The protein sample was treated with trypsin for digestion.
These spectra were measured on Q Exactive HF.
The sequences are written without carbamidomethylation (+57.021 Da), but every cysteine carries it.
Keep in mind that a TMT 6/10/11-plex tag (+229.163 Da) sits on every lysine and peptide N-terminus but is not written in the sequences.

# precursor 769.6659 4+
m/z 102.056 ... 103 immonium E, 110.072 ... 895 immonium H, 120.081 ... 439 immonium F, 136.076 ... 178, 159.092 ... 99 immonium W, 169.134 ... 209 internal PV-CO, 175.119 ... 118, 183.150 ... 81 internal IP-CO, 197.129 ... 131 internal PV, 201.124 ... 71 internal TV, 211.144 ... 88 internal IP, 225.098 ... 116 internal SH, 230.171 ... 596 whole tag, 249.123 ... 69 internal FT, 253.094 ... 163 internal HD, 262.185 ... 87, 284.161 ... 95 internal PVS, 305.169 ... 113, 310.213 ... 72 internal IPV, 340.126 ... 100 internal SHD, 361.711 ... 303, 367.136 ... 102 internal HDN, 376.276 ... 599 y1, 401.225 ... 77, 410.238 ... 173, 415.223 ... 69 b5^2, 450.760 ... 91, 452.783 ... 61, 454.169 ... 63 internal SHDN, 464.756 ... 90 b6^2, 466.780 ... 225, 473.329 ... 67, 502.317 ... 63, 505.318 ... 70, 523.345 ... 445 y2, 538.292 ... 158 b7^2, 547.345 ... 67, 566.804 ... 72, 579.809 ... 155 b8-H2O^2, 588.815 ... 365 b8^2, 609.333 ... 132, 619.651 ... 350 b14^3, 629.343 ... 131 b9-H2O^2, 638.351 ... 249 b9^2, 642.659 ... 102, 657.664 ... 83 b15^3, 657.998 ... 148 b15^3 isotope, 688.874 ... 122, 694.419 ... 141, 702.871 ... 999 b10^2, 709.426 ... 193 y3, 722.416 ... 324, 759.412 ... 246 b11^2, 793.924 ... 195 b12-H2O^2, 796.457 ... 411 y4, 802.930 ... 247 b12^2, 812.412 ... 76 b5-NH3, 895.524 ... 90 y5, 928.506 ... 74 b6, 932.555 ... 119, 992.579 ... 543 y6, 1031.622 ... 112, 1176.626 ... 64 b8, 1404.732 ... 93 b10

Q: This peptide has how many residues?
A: A total of 22 residues.

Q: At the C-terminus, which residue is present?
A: Lysine, symbol K.

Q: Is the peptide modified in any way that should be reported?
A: No, there is none to report.

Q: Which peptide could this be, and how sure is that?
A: ERENAVFTVELSHDNIPVSWFK (0.99)

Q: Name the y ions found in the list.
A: y1, y2, y3, y4, y5 and y6.

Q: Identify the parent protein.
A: Titin (Ttn, A2ASS6), residues 13731 to 13752.

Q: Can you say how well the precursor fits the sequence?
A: The deviation from the calculated m/z of 769.6631 is +3.7 ppm.

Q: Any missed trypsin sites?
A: 1; cleavage was missed after R2.